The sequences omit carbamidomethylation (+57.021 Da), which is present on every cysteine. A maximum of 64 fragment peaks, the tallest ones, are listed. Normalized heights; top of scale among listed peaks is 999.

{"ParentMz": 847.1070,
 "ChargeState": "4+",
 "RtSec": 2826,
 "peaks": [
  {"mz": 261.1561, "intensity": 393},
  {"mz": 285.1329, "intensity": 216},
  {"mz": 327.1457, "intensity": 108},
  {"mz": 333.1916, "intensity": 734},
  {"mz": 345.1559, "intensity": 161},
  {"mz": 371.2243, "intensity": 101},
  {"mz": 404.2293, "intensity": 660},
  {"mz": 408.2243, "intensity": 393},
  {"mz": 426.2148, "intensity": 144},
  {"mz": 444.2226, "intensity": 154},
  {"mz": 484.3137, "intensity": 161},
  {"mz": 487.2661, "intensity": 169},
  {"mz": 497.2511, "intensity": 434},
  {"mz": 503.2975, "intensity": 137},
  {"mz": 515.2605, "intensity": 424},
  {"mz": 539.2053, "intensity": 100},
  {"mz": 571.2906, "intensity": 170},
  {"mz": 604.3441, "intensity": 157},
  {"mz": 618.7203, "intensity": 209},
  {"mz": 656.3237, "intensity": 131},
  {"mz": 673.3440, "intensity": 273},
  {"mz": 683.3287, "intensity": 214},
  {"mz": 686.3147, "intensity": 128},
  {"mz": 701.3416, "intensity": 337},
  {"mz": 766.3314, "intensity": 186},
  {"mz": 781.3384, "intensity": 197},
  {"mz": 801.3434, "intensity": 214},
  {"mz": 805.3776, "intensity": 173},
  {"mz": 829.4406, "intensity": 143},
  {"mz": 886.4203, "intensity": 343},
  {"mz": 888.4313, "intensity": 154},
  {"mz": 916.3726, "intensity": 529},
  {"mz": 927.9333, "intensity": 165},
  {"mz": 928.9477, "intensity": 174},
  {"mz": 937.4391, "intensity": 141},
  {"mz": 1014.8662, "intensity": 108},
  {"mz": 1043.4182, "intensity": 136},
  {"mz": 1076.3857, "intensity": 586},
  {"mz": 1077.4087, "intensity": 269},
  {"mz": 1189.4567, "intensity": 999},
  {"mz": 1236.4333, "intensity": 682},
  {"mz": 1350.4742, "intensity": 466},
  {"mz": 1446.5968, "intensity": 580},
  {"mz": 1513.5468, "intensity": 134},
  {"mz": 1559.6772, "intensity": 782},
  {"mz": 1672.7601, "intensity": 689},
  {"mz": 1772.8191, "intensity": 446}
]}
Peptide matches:
1) HFDEGNCDTLKEILVTYNCCDDDYFNK (prob. 99%)
PTMs: only the fixed ones; Monoisotopic mass: 3384.4009 Da; Intensity explained: 54%; Bond coverage: 16 of 26; Neutral mass: 3384.399 Da; Stretches of unproven order: H1-F2, D3-T9, K11-E12, N26-K27
Fragment assignments: [(261.1561, "y2"), (285.1329, "b2"), (408.2243, "y3"), (484.3137, "int LKEI"), (571.2906, "y4"), (618.7203, "y9++"), (686.3147, "y5"), (801.3434, "y6"), (886.4203, "b15++"), (916.3726, "y7"), (927.9333, "b16-H2O++"), (1076.3857, "b9"), (1189.4567, "b10"), (1236.4333, "y9"), (1350.4742, "y10"), (1446.5968, "b12"), (1513.5468, "y11"), (1559.6772, "b13"), (1672.7601, "b14")]

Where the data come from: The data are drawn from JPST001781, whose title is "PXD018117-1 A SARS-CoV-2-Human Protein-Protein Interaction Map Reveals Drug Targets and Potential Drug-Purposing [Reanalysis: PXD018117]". The protease used was trypsin. For these measurements the instrument was Q Exactive Plus.